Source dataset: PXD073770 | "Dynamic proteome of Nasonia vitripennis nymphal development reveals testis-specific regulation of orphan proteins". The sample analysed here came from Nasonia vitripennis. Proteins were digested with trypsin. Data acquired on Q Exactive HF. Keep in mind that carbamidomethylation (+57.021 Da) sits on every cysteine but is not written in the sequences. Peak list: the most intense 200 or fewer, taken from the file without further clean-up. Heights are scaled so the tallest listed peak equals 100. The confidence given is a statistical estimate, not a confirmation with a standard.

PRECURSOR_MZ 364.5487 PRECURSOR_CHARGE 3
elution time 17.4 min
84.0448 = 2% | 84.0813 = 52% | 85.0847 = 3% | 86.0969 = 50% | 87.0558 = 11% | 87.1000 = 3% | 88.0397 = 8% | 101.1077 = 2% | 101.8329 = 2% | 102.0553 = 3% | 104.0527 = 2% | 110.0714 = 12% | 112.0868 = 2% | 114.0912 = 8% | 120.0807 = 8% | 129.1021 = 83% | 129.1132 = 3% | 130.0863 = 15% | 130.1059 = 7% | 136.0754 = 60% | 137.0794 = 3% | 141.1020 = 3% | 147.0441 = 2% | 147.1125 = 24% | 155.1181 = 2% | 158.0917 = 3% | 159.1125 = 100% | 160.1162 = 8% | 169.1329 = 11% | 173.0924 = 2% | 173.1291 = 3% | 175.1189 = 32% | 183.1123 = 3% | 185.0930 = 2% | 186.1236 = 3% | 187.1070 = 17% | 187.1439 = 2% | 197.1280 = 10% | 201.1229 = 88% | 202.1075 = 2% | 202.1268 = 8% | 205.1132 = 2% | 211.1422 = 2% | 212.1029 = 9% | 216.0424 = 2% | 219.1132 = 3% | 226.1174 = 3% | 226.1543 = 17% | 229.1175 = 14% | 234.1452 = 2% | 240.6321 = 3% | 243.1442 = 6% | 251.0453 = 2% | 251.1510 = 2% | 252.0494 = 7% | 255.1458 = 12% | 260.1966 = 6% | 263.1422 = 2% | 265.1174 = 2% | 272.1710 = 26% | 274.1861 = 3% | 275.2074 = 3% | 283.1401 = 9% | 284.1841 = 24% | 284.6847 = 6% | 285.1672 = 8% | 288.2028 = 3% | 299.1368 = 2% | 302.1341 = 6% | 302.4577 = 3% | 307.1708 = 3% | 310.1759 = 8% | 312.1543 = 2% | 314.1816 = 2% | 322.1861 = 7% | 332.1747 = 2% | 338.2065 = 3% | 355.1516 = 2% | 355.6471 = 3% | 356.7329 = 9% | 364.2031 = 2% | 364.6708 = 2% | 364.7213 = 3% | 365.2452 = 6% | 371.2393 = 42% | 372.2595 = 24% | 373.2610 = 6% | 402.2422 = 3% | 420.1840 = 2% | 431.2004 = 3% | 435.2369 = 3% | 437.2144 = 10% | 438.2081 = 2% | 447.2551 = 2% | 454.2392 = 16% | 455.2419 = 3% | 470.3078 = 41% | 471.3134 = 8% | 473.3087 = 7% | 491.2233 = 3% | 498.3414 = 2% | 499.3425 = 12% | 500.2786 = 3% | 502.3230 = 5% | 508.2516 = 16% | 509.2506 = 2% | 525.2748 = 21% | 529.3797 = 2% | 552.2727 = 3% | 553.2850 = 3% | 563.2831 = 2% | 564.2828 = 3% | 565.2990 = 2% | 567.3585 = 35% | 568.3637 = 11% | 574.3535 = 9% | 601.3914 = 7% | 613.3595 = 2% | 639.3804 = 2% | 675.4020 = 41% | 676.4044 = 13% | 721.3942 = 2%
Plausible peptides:
#1 KNPNAPVVPR, 99%
PTMs: none; Molecular formula: C48H82N16O13; Precursor mass error: -0.4 ppm; Bonds covered: 7 of 9; Protein match: Alpha-1,4 glucan phosphorylase (100117812, A0A7M7H8P1); Residues: 593-602; Taxon: Nasonia vitripennis; Measured neutral mass: 1090.624 Da; Residues whose order the peaks leave open: K1-N2, P3-N4
Peaks accounted for:
mz,ion
84.0813,Imm-K-NH3
85.0847,Imm-K-NH3 M+1
87.0558,Imm-N
101.1077,a1
112.0868,Imm-R-NH3
129.1132,Imm-R
158.0917,y1-NH3
175.1189,y1
186.1236,y3^2
219.1132,b4-NH3^2
226.1174,b2-NH3
243.1442,b2
255.1458,y2-NH3
263.1422,b5^2
272.1710,y2
283.1401,PNA internal
284.1841,y5^2
284.6847,y5^2 M+1
322.1861,b3-H2O
371.2393,y3
437.2144,b4-NH3
454.2392,b4
455.2419,b4 M+1
470.3078,y4
471.3134,y4 M+1
508.2516,b5-NH3
509.2506,b5-NH3 M+1
525.2748,b5
567.3585,y5
568.3637,y5 M+1
721.3942,b7